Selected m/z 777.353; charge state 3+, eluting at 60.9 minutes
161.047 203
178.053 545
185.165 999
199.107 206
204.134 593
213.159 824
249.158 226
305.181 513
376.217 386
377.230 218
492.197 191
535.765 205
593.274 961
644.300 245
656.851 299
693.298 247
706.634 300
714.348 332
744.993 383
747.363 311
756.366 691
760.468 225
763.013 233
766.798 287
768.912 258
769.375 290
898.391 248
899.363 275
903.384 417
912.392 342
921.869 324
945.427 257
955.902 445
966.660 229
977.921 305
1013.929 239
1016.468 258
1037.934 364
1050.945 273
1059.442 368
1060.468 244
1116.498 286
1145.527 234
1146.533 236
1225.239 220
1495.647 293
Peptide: VLYITAHPHDEATSYSMATGK + a calcium ion in place of two protons (+37.947 Da) (site open)
Confidence: 0.90
Protein match: FMN dependent NADH:quinone oxidoreductase (azoR, A0ABM5M1B0)
Location: 4-24
Measured neutral mass: 2329.037 Da
Annotation: a2 185.165, b10++ 593.274, b2 213.159, y2 204.134, y3 305.181, b16-H2O++ 903.384, b3 376.217, y19++ 1059.442, b16++ 912.392, b17++ 977.921, y19+++ 706.634, y14++ 766.798, y19-NH3++ 1050.945, y10 1016.468, y9 945.427, b12++ 693.298, y11 isotope 1146.533, y11 1145.527

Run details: Species: Bacillus atrophaeus ATCC 9372. Sample conditions: strain: ATCC 9372; material: spores; extract: SDS-PAGE single band, trypsin digest. Enzyme used for proteolysis: trypsin. Which instrument? Q Exactive HF.